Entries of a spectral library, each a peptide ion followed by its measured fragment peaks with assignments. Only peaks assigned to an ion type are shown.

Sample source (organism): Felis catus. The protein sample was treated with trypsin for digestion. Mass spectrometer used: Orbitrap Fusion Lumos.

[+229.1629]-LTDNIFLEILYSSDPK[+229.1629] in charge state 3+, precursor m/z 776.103
mz[120.080]=24 [immonium F]
mz[136.075]=6 [immonium Y]
mz[215.138]=3 [int(LE-CO)]
mz[230.170]=10 [intact tag]
mz[233.165]=3 [int(IF-CO)]
mz[237.167]=2 [y2²⁺]
mz[243.134]=7 [int(LE)]
mz[261.160]=4 [int(IF)]
mz[343.255]=3 [b1]
mz[376.276]=10 [y1]
mz[390.203]=5 [int(FLE)]
mz[444.303]=2 [b2]
mz[473.328]=100 [y2]
mz[559.328]=7 [b3]
mz[588.352]=2 [y3]
mz[673.372]=20 [b4]
mz[675.386]=6 [y4]
mz[758.463]=4 [a5]
mz[762.419]=11 [y5]
mz[786.455]=57 [b5]
mz[925.483]=15 [y6]
mz[933.524]=49 [b6]
mz[1038.565]=5 [y7]
mz[1046.606]=13 [b7]
mz[1175.650]=32 [b8]
mz[1288.733]=5 [b9]
Est. probability: 99%

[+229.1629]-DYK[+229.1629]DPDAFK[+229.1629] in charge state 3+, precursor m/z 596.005
mz[213.088]=1 [int(DP)]
mz[230.170]=15 [intact tag]
mz[345.197]=5 [b1]
mz[376.276]=10 [y1]
mz[433.265]=2 [b3²⁺]
mz[490.777]=100 [b4²⁺]
mz[523.345]=7 [y2]
mz[590.001]=4 [precursor-H2O³⁺]
mz[594.382]=24 [y3]
mz[632.336]=4 [b7²⁺]
mz[636.355]=3 [int(YK[+229.1629]D)]
mz[639.874]=1 [y7²⁺]
mz[705.869]=2 [b8²⁺]
mz[709.408]=3 [y4]
mz[721.409]=11 [y8²⁺]
mz[788.454]=1 [y5-H2O]
mz[806.461]=45 [y5]
mz[921.486]=2 [y6]
mz[980.551]=3 [b4]
Est. probability: 99%

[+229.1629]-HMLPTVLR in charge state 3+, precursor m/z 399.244
mz[104.053]=21 [immonium M]
mz[110.071]=33 [immonium H]
mz[158.092]=9 [y1-NH3]
mz[175.119]=69 [y1]
mz[230.170]=77 [intact tag]
mz[271.176]=15 [y2-NH3]
mz[288.204]=18 [y2]
mz[298.175]=14 [int(PTV)]
mz[339.234]=14 [a1]
mz[367.229]=100 [b1]
mz[387.272]=12 [y3]
mz[470.278]=12 [a2]
mz[488.318]=15 [y4]
mz[498.269]=56 [b2]
mz[585.373]=57 [y5]
mz[611.354]=11 [b3]
Est. probability: 99%

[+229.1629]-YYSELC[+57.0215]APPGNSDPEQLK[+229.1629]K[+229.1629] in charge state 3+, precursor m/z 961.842
mz[230.170]=40 [intact tag]
mz[376.278]=18 [y1]
mz[393.234]=22 [b1]
mz[556.300]=19 [b2]
mz[568.236]=22 [int(PPGNSD)]
mz[600.890]=100 [y6²⁺]
mz[772.372]=31 [b4]
mz[875.993]=13 [y12-NH3²⁺]
mz[884.503]=45 [y12²⁺]
mz[885.456]=23 [b5]
mz[920.025]=18 [y13²⁺]
mz[1017.489]=13 [a6]
mz[1045.487]=40 [b6]
mz[1116.521]=23 [b7]
mz[1200.770]=36 [y6]
mz[1670.955]=24 [y11]
Est. probability: 99%